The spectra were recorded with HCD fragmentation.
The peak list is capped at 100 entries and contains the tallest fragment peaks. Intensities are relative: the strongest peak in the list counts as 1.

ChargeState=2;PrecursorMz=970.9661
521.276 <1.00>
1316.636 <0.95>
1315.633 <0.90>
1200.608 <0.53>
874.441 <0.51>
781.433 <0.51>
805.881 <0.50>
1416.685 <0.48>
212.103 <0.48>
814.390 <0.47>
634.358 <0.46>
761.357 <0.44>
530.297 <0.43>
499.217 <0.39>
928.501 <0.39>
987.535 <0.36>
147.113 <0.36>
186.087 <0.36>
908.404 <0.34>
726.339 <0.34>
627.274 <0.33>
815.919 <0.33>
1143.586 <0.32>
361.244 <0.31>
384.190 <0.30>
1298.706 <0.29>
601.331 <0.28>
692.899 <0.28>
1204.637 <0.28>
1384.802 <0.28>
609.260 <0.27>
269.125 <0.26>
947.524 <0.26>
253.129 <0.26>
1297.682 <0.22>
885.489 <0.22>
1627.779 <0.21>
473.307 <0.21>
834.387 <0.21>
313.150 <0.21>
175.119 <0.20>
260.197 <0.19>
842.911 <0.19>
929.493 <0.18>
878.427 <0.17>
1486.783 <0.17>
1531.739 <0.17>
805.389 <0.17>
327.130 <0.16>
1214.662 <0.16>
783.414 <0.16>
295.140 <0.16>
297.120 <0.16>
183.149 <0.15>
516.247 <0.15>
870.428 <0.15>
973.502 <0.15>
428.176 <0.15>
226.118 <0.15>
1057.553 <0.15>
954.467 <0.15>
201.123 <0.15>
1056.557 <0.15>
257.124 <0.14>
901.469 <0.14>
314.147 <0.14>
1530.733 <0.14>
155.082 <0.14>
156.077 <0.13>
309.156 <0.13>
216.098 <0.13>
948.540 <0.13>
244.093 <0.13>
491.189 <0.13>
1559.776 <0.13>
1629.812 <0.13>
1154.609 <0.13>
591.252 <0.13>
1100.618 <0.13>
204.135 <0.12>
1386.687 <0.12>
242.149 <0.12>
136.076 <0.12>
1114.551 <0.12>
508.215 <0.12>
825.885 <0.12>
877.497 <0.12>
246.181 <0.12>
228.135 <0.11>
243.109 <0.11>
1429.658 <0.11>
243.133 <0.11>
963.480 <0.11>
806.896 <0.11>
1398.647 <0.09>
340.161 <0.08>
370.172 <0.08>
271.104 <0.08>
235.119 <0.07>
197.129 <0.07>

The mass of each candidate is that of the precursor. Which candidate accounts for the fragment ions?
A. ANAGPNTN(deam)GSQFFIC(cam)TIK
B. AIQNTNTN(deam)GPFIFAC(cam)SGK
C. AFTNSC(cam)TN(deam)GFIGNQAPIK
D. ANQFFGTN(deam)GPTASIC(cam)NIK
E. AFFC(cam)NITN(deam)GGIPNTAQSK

A (ANAGPNTN(deam)GSQFFIC(cam)TIK).

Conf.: 0.99
Fragment annotation: 147.113: y(1) | 186.087: b(2) | 226.118: int. AGP | 243.109: int. NAG | 257.124: b(3) | 260.197: y(2) | 269.125: int. GPN | 295.140: int. PNT-18 | 297.120: b(4)-17 | 313.150: int. PNT | 314.147: b(4) | 340.161: int. NAGP | 361.244: y(3) | 370.172: int. GPNT | 428.176: int. PNTN(deam) | 508.215: b(6)-17 | 521.276: y(4) | 609.260: b(7)-17 | 634.358: y(5) | 781.433: y(6) | 805.389: y(14)-18^2+ | 805.881: y(14)-17^2+ | 814.390: y(14)^2+ | 834.387: y(15)-17^2+ | 842.911: y(15)^2+ | 878.427: y(16)^2+ | 928.501: y(7) | 1056.557: y(8) | 1057.553: y(8) iso1 | 1143.586: y(9) | 1200.608: y(10) | 1315.633: y(11) | 1316.636: y(11) iso1 | 1416.685: y(12) | 1530.733: y(13) | 1531.739: y(13) iso1 | 1627.779: y(14)